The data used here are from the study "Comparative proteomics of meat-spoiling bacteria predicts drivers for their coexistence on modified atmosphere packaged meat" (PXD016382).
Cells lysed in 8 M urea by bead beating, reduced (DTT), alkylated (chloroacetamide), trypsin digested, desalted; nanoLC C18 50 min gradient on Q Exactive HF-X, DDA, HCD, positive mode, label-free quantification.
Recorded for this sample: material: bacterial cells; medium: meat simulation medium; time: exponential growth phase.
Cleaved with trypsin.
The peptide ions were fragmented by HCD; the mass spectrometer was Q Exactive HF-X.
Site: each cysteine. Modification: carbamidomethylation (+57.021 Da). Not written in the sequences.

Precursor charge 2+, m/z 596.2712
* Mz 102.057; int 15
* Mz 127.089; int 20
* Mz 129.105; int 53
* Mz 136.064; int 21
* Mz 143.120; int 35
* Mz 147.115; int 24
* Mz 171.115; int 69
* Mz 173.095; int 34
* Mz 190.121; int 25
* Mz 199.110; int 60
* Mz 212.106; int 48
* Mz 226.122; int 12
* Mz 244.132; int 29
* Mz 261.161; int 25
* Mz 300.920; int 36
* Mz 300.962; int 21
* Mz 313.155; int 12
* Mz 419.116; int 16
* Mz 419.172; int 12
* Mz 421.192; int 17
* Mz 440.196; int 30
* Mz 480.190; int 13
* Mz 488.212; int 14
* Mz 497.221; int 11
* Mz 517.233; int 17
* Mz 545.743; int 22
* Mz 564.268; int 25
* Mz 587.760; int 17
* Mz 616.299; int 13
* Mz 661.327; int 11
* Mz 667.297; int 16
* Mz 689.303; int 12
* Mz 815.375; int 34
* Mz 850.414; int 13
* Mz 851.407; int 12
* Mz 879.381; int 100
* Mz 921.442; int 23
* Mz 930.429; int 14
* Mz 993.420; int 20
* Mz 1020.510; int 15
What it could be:
1. TPNPDVM(+15.99)CNK (high, 99%)
Modified residues: oxidation on M7; Molecular formula: C47H78N14O18S2; Matched intensity: 58%; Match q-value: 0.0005; Measured neutral mass: 1190.528 Da; Order not shown by the fragments: P4-D5, V6-M7
Peak identities: 129.105 y1-H2O; 147.115 y1; 171.115 a2; 199.110 b2; 212.106 internal PN; 244.132 y2-NH3; 261.161 y2; 313.155 b3; 421.192 y3; 440.196 y7^2+; 488.212 y8-H2O^2+; 497.221 y8^2+; 545.743 y9^2+; 564.268 precursor-CH4SO^2+; 587.760 precursor-NH3^2+; 667.297 y5; 879.381 y7; 993.420 y8